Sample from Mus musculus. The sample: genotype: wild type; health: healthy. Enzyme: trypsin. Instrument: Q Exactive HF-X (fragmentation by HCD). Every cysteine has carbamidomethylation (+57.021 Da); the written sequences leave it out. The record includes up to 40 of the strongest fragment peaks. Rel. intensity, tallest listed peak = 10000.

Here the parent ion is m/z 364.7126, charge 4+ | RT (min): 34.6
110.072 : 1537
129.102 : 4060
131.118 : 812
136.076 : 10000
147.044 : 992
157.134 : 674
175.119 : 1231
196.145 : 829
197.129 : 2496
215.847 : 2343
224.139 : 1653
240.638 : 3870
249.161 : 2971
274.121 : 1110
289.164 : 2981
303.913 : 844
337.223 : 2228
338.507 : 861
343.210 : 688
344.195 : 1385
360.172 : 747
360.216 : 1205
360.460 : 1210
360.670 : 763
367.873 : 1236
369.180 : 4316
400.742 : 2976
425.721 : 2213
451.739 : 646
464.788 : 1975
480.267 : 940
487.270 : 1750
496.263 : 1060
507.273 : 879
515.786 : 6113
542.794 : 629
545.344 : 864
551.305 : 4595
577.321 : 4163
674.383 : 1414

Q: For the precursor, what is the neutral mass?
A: 1454.821 Da. Working: subtract the proton mass 1.00728 from the m/z, then multiply by 4.

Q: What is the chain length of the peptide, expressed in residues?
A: The peptide is 13 residues long.

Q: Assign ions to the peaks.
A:
129.10  y1-H2O+
224.14  b2-H2O+
337.22  b3-H2O+
344.20  y9+++
360.22  prec-H2O++++
360.46  prec-NH3++++
367.87  y10+++
487.27  y8++
507.27  y9-NH3++
515.79  y9++
542.79  y10-NH3++
545.34  y4+
551.31  y10++
577.32  b11++
674.38  y5+

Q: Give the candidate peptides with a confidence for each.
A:
  QLIAGGNKEELRK [almost certain]